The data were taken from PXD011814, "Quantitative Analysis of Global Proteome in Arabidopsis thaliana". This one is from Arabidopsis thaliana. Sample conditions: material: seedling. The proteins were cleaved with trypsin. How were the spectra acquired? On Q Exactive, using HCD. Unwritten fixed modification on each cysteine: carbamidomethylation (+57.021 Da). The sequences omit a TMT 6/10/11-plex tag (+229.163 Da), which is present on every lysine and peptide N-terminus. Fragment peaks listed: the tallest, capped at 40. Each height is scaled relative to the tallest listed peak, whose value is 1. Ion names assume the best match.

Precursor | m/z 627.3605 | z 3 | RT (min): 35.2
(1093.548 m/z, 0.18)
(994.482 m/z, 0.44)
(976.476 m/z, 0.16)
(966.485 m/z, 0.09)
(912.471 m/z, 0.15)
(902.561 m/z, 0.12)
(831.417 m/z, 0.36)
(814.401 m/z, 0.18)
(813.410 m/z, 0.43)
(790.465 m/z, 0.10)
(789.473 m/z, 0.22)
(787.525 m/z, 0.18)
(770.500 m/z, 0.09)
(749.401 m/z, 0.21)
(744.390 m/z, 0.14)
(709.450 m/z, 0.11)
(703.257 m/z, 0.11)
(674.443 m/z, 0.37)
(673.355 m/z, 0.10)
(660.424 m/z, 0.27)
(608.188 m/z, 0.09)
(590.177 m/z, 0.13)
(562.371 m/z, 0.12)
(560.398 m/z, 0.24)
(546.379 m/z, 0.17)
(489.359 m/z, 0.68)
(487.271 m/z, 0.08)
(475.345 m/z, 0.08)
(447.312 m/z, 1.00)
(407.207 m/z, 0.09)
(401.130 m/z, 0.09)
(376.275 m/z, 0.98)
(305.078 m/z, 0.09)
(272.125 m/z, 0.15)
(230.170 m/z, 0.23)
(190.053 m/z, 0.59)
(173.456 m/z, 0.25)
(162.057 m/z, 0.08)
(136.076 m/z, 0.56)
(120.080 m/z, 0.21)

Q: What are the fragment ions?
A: {"376.275": "y1", "489.359": "y2", "560.398": "y3", "674.443": "y4", "787.525": "y5", "487.271": "b2", "673.355": "b3", "744.390": "b4", "831.417": "b5", "994.482": "b6", "1093.548": "b7", "770.500": "y5-17", "813.410": "b5-18", "814.401": "b5-17", "976.476": "b6-18", "966.485": "a6", "136.076": "immonium Y", "230.170": "whole tag"}

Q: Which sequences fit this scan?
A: EQWASYVLNAIK
Match probability: 99%

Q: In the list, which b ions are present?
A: b2, b3, b4, b5, b6 and b7.